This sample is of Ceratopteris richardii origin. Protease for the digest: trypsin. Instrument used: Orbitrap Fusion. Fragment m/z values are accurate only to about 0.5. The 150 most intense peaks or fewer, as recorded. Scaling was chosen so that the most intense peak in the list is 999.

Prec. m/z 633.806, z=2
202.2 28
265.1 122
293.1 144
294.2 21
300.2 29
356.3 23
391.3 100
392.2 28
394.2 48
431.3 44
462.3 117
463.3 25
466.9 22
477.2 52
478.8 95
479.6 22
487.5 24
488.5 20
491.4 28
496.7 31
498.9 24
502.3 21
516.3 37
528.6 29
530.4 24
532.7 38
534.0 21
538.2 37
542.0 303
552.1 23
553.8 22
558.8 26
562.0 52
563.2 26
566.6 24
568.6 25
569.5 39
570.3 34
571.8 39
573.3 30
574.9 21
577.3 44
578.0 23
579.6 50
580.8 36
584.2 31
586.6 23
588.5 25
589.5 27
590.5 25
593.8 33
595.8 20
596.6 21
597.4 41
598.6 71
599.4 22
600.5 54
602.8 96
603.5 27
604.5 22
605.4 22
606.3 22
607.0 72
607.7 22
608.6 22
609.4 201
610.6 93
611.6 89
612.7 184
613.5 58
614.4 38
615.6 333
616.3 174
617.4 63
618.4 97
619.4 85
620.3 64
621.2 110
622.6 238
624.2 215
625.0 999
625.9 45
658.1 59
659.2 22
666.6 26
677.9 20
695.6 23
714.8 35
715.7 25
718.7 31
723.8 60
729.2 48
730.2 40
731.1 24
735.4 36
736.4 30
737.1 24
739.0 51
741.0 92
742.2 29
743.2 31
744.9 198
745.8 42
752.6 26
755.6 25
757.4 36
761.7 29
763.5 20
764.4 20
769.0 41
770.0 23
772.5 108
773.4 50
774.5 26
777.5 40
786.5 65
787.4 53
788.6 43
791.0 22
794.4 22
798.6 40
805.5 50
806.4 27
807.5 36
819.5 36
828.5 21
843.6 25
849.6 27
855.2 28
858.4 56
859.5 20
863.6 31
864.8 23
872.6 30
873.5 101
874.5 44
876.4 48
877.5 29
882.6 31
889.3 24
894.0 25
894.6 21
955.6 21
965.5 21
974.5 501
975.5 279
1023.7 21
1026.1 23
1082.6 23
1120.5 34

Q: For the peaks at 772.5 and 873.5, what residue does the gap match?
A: The interval measures 101.0 and matches threonine (T), residue mass 101.0.

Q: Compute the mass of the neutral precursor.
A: Computed: 1265.597 Da. Method: (m/z − 1.00728) × 2.

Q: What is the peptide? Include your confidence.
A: YETTYFAPFK
Probability: 0.99

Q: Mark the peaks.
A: 265.1 -> a2 | 293.1 -> b2 | 391.3 -> y3 | 392.2 -> y3 M+1 | 394.2 -> b3 | 462.3 -> y4 | 463.3 -> y4 M+1 | 478.8 -> y8-H2O++ | 609.4 -> y5 | 625.0 -> parent-H2O++ | 772.5 -> y6 | 773.4 -> y6 M+1 | 858.4 -> b7-H2O | 859.5 -> b7-H2O M+1 | 873.5 -> y7 | 874.5 -> y7 M+1 | 876.4 -> b7 | 877.5 -> b7 M+1 | 974.5 -> y8 | 975.5 -> y8 M+1 | 1120.5 -> b9